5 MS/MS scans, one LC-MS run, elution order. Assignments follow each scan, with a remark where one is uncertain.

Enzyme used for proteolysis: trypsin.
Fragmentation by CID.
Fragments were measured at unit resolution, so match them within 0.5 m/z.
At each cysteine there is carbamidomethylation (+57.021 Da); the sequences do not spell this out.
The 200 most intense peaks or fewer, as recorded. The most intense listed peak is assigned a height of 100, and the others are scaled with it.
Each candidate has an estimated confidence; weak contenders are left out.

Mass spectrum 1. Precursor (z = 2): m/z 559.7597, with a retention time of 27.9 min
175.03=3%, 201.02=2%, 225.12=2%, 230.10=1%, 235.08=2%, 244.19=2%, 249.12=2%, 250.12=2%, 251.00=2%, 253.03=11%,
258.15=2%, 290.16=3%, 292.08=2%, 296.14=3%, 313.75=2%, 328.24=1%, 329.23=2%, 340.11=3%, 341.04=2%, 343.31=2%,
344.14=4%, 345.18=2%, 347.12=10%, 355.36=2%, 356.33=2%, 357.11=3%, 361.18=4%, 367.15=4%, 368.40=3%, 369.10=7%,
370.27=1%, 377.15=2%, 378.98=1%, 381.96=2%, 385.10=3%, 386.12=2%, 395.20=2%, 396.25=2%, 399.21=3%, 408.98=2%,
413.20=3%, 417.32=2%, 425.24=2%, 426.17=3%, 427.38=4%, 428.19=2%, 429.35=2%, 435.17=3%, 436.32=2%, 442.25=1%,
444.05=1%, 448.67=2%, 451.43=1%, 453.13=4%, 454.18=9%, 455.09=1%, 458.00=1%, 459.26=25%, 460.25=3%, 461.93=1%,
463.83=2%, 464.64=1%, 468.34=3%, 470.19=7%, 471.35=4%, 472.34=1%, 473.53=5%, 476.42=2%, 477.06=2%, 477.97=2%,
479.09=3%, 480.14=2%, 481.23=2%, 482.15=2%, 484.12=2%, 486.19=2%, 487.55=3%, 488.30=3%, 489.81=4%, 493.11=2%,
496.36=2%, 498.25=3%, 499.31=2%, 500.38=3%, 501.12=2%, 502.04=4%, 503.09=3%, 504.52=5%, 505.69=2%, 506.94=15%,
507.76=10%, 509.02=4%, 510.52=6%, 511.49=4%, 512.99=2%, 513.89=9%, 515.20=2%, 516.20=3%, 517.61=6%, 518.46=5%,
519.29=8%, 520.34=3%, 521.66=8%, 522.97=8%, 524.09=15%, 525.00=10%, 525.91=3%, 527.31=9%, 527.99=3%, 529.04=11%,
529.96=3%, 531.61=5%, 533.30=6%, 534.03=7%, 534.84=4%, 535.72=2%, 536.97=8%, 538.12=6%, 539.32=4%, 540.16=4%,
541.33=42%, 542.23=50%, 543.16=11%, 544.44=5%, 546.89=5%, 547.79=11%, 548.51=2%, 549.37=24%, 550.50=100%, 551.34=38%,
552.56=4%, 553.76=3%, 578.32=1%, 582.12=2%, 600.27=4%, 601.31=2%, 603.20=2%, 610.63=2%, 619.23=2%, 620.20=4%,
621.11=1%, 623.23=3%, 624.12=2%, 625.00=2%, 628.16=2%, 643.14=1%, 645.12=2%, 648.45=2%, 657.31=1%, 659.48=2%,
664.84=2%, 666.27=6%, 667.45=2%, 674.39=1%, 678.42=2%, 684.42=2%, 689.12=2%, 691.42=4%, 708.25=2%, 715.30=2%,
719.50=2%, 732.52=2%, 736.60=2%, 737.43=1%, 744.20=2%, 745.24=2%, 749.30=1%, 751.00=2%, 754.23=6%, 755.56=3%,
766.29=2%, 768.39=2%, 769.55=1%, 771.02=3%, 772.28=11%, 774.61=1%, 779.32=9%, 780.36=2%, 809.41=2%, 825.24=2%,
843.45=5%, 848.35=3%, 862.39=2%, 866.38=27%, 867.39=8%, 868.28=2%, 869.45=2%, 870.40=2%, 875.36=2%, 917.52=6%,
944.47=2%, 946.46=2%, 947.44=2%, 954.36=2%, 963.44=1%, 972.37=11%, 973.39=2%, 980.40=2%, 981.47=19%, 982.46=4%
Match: HDSLFGDAEK [strong, 95%]
Peaks accounted for: 347.12 = y3+ | 519.29 = y5+ | 666.27 = y6+ | 779.32 = y7+ | 866.38 = y8+ | 981.47 = y9+ | 253.03 = b2+ | 340.11 = b3+ | 453.13 = b4+ | 600.27 = b5+ | 772.28 = b7+ | 972.37 = b9+ | 848.35 = y8-H2O+ | 235.08 = b2-H2O+ | 435.17 = b4-H2O+ | 754.23 = b7-H2O+ | 225.12 = a2+ | 550.50 = precursor-H2O++ | 520.34 = y5+ M+1 | 667.45 = y6+ M+1 | 780.36 = y7+ M+1 | 867.39 = y8+ M+1 | 973.39 = b9+ M+1 | 982.46 = y9+ M+1

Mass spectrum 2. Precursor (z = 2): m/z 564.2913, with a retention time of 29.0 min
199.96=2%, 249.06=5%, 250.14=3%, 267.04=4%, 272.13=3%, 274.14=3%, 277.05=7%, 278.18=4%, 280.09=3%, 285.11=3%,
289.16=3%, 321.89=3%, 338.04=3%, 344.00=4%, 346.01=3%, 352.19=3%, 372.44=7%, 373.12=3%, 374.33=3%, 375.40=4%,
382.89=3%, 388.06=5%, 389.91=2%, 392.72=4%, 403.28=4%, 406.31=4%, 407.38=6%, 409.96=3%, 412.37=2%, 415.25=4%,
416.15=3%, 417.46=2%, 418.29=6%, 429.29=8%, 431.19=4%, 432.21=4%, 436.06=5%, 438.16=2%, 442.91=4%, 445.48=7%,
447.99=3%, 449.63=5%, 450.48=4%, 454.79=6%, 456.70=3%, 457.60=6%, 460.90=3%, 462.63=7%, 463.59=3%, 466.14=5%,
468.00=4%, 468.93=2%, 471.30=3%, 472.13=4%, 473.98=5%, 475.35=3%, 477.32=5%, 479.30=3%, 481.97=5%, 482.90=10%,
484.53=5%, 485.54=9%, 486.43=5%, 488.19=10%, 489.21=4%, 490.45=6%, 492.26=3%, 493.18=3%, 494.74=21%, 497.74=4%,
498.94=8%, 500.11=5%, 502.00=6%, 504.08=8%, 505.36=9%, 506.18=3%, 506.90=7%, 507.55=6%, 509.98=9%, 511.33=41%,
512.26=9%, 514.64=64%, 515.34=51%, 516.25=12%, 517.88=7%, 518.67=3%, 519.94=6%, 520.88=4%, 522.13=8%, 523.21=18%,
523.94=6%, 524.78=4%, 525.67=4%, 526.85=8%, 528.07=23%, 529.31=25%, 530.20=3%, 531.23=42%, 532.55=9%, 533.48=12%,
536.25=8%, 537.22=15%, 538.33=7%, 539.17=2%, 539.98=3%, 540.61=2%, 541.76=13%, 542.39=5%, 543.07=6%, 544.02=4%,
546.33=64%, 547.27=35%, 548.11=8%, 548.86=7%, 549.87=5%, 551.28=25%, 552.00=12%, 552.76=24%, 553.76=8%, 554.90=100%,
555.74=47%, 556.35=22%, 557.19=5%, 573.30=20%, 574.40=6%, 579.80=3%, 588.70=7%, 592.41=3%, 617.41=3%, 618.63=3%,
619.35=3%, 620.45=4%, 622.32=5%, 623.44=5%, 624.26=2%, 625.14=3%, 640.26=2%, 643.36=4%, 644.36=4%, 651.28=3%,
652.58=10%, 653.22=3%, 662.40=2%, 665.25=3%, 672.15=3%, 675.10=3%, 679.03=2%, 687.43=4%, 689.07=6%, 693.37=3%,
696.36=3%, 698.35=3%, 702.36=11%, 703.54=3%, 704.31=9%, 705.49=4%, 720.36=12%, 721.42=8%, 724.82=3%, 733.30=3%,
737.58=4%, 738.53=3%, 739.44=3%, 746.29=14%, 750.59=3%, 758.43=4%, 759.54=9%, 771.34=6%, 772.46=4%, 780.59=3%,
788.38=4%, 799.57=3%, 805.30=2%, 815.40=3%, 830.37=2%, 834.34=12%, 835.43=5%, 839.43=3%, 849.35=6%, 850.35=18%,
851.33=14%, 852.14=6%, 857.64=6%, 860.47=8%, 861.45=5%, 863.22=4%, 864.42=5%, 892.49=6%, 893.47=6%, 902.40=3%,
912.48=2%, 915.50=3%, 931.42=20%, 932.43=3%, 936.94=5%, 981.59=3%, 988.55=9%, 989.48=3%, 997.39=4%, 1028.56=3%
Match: VPANEEPIMK [strong, 90%]
Peaks accounted for: 488.19 = y4+ | 746.29 = y6+ | 860.47 = y7+ | 931.42 = y8+ | 514.64 = y9++ | 511.33 = b5+ | 640.26 = b6+ | 850.35 = b8+ | 720.36 = b7-NH3+ | 554.90 = precursor-H2O++ | 489.21 = y4+ M+1 | 512.26 = b5+ M+1 | 861.45 = y7+ M+1 | 932.43 = y8+ M+1

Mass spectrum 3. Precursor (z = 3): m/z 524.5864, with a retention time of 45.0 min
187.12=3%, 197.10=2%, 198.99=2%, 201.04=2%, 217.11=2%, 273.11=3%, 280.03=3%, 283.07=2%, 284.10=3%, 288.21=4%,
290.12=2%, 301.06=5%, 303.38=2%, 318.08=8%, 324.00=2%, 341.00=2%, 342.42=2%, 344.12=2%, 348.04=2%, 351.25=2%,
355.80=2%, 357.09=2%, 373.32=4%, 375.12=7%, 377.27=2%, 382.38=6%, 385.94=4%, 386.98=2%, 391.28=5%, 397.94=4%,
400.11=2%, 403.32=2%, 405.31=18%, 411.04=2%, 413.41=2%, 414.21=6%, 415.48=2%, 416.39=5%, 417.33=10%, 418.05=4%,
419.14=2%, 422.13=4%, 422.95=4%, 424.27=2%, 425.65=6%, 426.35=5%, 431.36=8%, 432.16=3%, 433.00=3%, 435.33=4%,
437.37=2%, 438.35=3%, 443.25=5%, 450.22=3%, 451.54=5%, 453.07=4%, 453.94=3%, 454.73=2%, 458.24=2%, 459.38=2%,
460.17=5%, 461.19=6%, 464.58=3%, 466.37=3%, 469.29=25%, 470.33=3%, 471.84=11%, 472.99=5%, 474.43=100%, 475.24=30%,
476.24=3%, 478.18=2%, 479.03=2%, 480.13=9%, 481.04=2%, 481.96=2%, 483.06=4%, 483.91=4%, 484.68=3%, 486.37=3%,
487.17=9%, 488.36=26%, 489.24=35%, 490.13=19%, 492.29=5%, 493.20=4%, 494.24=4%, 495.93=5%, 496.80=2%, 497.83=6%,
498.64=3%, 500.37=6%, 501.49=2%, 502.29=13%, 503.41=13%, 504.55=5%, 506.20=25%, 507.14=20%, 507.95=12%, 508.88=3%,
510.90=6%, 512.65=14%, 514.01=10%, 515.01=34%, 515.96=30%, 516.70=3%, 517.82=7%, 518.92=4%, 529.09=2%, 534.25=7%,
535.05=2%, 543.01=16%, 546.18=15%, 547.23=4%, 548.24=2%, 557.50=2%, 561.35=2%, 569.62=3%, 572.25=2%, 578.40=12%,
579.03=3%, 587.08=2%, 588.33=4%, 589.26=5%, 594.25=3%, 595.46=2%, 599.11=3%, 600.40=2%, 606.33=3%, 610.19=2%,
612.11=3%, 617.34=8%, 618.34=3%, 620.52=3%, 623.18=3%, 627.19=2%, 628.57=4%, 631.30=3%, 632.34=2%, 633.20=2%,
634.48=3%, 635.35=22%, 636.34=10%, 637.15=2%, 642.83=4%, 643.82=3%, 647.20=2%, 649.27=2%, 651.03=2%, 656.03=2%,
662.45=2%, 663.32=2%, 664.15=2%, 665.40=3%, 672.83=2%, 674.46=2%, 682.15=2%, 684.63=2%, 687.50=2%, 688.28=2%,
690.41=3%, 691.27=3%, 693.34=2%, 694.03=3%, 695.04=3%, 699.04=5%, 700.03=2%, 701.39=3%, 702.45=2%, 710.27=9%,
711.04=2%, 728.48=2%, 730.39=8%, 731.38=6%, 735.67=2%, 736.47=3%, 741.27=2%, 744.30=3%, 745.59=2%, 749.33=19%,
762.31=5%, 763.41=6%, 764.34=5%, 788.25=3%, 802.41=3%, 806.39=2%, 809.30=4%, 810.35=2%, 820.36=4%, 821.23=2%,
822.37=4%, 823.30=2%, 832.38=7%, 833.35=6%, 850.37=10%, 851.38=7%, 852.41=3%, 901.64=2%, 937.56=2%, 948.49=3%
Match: DEHEAQVQFALER [very strong, 98%]
Peaks accounted for: 417.33 = y3+ | 488.36 = y4+ | 635.35 = y5+ | 710.27 = b6+ | 405.31 = b7++ | 469.29 = b8++ | 543.01 = b9++ | 578.40 = b10++ | 636.34 = y5+ M+1

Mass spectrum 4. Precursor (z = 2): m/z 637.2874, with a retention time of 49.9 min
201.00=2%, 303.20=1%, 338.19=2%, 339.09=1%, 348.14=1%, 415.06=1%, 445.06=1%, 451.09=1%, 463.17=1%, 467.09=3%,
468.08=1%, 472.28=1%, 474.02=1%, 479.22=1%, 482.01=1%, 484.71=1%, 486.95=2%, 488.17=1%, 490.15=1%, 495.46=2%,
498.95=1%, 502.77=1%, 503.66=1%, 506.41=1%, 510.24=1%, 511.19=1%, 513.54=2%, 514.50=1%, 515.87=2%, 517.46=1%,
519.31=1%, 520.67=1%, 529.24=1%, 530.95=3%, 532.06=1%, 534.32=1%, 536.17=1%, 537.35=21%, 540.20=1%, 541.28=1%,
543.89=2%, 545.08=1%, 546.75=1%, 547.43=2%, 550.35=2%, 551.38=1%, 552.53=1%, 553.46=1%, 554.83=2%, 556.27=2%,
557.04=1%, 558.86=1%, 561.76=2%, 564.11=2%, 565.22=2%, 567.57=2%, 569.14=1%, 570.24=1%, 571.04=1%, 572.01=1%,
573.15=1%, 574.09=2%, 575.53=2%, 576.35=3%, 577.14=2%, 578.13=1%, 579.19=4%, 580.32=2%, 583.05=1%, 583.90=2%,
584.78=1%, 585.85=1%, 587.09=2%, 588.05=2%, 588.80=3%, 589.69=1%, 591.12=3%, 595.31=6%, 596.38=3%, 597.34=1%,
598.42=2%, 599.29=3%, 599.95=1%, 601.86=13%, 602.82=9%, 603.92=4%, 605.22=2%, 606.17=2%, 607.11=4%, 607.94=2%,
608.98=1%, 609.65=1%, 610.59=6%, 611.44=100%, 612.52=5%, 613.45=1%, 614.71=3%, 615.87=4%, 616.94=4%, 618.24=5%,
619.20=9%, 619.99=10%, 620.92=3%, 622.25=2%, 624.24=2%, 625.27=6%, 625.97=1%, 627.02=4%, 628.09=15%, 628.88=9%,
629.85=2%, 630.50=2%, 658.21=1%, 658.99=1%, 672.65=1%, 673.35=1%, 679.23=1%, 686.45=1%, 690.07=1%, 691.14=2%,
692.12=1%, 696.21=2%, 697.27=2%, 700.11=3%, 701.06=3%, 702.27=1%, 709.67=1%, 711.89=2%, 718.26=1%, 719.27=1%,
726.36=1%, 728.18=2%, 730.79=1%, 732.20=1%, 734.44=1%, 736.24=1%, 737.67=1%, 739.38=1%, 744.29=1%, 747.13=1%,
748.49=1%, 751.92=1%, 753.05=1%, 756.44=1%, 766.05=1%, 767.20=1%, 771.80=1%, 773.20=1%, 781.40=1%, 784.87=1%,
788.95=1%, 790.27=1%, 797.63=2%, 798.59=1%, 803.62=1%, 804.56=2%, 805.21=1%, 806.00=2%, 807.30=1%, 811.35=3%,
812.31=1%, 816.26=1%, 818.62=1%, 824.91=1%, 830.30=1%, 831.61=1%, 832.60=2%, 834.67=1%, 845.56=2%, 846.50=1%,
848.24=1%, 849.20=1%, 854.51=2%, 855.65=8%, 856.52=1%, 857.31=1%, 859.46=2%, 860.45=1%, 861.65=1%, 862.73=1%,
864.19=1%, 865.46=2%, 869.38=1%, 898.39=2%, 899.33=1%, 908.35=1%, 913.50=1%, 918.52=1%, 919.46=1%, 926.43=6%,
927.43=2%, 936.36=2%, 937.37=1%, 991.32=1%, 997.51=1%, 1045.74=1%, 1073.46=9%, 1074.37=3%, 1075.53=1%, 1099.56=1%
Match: SLFDDTQEYR [strong, 95%]
Peaks accounted for: 338.19 = y2+ | 467.09 = y3+ | 595.31 = y4+ | 696.21 = y5+ | 811.35 = y6+ | 926.43 = y7+ | 1073.46 = y8+ | 537.35 = y8++ | 628.09 = precursor-H2O++ | 468.08 = y3+ M+1 | 812.31 = y6+ M+1 | 927.43 = y7+ M+1 | 1074.37 = y8+ M+1

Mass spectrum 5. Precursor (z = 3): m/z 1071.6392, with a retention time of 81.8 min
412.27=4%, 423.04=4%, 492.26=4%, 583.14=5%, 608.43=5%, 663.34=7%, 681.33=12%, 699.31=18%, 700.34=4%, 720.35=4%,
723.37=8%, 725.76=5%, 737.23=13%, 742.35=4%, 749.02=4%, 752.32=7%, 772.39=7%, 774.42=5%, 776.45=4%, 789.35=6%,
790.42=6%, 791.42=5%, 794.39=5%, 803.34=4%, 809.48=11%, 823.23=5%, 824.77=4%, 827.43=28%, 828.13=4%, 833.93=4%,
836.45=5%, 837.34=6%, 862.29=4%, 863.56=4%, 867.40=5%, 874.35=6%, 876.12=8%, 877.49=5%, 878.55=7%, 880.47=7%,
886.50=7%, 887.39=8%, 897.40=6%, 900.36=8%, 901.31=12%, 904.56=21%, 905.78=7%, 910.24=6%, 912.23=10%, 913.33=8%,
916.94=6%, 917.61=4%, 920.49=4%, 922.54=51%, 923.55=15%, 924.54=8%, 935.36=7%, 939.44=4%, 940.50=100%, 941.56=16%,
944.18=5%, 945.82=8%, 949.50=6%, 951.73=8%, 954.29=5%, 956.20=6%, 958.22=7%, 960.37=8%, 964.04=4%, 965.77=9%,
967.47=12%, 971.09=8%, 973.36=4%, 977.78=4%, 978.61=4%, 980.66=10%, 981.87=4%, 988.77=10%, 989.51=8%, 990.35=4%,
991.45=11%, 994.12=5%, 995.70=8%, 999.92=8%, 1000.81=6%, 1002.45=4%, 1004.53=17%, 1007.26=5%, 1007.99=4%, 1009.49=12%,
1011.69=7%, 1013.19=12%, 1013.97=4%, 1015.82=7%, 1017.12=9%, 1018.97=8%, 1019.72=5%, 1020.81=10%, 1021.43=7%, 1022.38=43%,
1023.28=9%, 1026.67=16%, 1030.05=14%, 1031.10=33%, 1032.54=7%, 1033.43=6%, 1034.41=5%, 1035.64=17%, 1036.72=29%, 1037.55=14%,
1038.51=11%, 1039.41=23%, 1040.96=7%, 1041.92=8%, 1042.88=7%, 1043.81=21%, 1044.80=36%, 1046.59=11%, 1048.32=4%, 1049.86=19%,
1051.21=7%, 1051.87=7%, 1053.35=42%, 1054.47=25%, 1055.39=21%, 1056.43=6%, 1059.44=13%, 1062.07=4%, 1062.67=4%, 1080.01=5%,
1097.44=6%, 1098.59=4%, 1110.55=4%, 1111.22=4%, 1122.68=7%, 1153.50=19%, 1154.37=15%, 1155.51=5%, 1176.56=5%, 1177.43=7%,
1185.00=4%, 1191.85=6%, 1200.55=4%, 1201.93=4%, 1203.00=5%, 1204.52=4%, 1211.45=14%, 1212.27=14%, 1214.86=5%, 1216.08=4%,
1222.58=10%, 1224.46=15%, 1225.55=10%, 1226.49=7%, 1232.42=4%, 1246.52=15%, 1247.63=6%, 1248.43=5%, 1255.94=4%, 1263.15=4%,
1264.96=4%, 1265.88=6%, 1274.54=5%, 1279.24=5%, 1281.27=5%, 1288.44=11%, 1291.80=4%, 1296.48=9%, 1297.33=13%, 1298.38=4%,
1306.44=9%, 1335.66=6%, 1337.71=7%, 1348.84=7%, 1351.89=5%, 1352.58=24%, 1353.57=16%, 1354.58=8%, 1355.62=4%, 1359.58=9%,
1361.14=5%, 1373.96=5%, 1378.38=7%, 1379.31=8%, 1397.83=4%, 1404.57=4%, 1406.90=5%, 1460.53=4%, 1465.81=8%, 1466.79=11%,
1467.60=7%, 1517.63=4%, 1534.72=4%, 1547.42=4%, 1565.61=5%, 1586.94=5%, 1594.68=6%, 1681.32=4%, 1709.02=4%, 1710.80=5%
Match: no confident match